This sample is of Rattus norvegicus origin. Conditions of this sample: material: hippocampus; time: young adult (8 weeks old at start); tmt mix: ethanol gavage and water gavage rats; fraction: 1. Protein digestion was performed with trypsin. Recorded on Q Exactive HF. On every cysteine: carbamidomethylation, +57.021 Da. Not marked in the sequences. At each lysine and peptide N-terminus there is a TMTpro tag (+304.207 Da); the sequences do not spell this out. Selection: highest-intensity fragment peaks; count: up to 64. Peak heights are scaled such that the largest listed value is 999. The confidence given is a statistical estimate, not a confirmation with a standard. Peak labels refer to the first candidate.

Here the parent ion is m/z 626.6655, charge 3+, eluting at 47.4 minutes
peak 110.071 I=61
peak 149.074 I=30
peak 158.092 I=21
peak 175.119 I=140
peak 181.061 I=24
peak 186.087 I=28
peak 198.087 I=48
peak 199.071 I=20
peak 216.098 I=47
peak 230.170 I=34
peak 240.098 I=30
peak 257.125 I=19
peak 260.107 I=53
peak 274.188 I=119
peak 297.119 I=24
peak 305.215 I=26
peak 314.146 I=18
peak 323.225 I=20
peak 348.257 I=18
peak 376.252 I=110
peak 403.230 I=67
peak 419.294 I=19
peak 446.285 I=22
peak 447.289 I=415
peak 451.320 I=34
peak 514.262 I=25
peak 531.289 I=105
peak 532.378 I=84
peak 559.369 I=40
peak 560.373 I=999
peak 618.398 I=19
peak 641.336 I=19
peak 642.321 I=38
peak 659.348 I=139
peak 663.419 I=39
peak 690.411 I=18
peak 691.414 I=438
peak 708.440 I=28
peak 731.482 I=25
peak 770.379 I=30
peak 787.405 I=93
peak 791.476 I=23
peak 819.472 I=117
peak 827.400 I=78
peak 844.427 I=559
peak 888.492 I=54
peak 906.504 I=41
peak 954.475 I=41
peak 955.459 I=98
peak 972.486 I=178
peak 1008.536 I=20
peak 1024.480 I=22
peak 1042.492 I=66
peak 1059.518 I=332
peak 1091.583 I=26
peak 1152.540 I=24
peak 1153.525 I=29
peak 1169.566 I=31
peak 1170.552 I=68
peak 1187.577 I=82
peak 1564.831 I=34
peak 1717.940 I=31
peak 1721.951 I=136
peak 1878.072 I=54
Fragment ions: y1 +R (175.119), y2 +V (274.188), y3 +E (403.230), y4 +Q (531.289), y5 +Q (659.348), y6 +Q (787.405), y7 +G (844.427), y8 +Q (972.486), y9 +S (1059.518), y10 +Q (1187.577), b1 +A (376.252), b2 +A (447.289), b3 +L (560.373), b4 +M (691.414), b5 +Q (819.472), b6 +S (906.504), b8 +QG (1091.583), y1-17 (158.092), y4-17 (514.262), y5-18 (641.336), y5-17 (642.321), y6-17 (770.379), y7-17 (827.400), y8-18 (954.475), y8-17 (955.459), y9-17 (1042.492), y10-18 (1169.566), y10-17 (1170.552), b6-18 (888.492), a1 (348.257), a2 (419.294), a3 (532.378), a4 (663.419), a5 (791.476), internal QG (186.087), internal QS-18 (198.087), internal QS (216.098), internal QQ (257.125), internal MQ (260.107), internal QGQ (314.146), cleaved tag (305.215)
Putative peptide: AALMQSQGQQQEVR (confidence 99%)
Theoretical neutral mass: 1876.9750 Da
Precursor mass error: -0.2 ppm
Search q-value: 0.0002
Protein: Nuclear mitotic apparatus protein 1 (Numa1, F1LW91)
Residues: 973-986
Neutral mass: 1876.975 Da